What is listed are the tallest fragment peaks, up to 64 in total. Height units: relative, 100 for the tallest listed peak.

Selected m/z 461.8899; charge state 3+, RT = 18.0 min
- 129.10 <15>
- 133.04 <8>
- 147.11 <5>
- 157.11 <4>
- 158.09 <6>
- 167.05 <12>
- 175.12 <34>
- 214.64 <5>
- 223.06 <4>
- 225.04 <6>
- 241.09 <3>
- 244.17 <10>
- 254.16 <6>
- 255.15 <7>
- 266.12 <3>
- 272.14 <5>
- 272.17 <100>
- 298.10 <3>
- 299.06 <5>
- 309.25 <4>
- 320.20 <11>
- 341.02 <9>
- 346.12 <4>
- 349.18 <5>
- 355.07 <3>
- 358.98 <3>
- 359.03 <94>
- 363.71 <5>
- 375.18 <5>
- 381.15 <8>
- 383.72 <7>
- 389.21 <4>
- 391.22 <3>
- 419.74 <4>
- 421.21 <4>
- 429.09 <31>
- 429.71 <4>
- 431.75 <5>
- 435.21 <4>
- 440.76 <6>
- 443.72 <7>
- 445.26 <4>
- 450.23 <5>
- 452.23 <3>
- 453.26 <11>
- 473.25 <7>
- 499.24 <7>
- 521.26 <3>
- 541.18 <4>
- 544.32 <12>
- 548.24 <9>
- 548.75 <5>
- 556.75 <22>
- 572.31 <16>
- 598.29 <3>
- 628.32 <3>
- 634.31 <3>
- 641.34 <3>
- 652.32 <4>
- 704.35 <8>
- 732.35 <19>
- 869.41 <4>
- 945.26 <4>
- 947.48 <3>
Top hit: RTSGAVC[Carbamidomethyl]HQDPR
Estimated confidence: almost certain
Mods: carbamidomethylation on C7; Molecular formula: C54H90N22O19S; Monoisotopic mass: 1382.6473 Da; Bonds covered: 7 of 11; Organism: Homo sapiens; Neutral mass: 1382.648 Da; Order not shown by the fragments: R1-A5
Fragment assignments:
y1: 175.12
y2: 272.17
y5: 652.32
b5: 473.25
b6: 572.31
b7: 732.35
b8: 869.41
b8++: 435.21
b9++: 499.24
b10++: 556.75
y1-H2O: 157.11
y1-NH3: 158.09
y2-H2O: 254.16
y2-NH3: 255.15
y5-H2O: 634.31
b10-NH3++: 548.24
a5: 445.26
a6: 544.32
a7: 704.35
internal HQD: 381.15
internal C[Carbamidomethyl]HQD: 541.18
imm(C(cam)): 133.04

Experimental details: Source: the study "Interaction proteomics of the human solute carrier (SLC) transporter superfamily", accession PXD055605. The sample was obtained from Homo sapiens. Doxycycline-induced (1 µg/mL, 24 h) tagged SLC in HEK 293 cells; NP-40 lysis, StrepTactin pulldown, SDS elution, SP3 trypsin/Lys-C digestion, C18 stage-tip; label-free nano-LC-MS/MS on Q Exactive with 50 cm C18 column. Sample details: strain: HEK 293 Jump In T-REx; material: cells; genotype: overexpression of strep-HA-tagged SLC15A3; treatment: doxycycline induction; dose: 1 µg/mL doxycycline; time: 24 h induction; medium: high-glucose DMEM with 10% FBS; extract: StrepTactin affinity purification. The proteins were cleaved with trypsin. MS2 spectra: HCD, acquired on Q Exactive.